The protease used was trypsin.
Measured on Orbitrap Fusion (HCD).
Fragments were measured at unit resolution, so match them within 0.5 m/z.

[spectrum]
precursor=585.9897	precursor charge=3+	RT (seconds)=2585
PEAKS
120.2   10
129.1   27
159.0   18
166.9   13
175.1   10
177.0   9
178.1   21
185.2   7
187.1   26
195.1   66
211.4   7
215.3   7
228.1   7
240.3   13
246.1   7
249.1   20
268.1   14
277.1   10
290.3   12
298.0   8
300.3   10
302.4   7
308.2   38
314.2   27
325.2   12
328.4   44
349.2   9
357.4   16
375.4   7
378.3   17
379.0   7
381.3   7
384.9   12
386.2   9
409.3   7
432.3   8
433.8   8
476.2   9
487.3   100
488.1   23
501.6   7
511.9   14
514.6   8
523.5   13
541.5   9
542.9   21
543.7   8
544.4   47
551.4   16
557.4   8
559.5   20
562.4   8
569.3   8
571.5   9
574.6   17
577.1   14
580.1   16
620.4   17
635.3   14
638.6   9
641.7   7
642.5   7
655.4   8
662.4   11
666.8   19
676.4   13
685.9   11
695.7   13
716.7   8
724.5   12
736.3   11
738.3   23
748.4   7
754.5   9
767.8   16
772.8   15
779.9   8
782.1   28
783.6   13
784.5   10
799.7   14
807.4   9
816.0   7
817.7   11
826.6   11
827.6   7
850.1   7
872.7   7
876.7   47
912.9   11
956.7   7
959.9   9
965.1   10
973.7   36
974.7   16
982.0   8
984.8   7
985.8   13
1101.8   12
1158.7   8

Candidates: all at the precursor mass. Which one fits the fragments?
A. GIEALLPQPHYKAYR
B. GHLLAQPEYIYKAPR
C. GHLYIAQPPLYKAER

It's C: GHLYIAQPPLYKAER.

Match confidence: high
Assigned peaks:
487.3	y_8 2+
195.1	b_2
876.7	y_7
328.4	b_6 2+
308.2	b_3
973.7	y_8
551.4	y_9 2+
974.7	y_8 M+1
783.6	b_7
290.3	b_3-H2O
1101.8	y_9
175.1	y_1
655.4	b_6
850.1	y_14 2+
956.7	y_8-NH3
375.4	y_3